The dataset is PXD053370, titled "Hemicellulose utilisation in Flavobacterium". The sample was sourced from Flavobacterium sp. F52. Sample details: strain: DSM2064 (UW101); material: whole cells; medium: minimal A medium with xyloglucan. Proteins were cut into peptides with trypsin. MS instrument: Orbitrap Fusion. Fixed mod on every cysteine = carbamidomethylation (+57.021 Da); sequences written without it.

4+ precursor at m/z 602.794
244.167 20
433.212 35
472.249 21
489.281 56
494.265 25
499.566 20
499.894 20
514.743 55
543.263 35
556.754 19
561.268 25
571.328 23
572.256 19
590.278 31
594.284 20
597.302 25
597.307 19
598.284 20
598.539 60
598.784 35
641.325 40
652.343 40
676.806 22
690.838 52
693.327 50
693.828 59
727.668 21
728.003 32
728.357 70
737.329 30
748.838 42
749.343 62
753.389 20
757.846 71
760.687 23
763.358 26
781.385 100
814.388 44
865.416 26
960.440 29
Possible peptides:
  KVNFYEIENKDYHSFYSPK: 99%
Modifications: none; Molecular formula: C113H158N26O33; Cleavages seen: 13 of 18; Precursor neutral mass: 2407.147 Da; Order taken from the database: N3-F4, N9-K10, F15-S17, P18-K19
Peak identities: [(244.167, "y2"), (641.325, "y5"), (728.357, "y6"), (865.416, "y7"), (433.212, "y7(2+)"), (514.743, "y8(2+)"), (572.256, "y9(2+)"), (693.327, "y11(2+)"), (757.846, "y12(2+)"), (814.388, "y13(2+)"), (543.263, "y13(3+)"), (960.440, "y15(2+)"), (727.668, "y17(3+)"), (760.687, "y18(3+)"), (489.281, "b4"), (652.343, "b5"), (781.385, "b6"), (690.838, "b11(2+)"), (748.838, "y12-H2O(2+)"), (472.249, "b4-NH3"), (753.389, "a6"), (598.284, "parent-H2O(4+)"), (598.539, "parent-NH3(4+)"), (598.784, "parent-NH3(4+) iso1"), (693.828, "y11(2+) iso1"), (728.003, "y17(3+) iso1"), (749.343, "y12-H2O(2+) iso1")]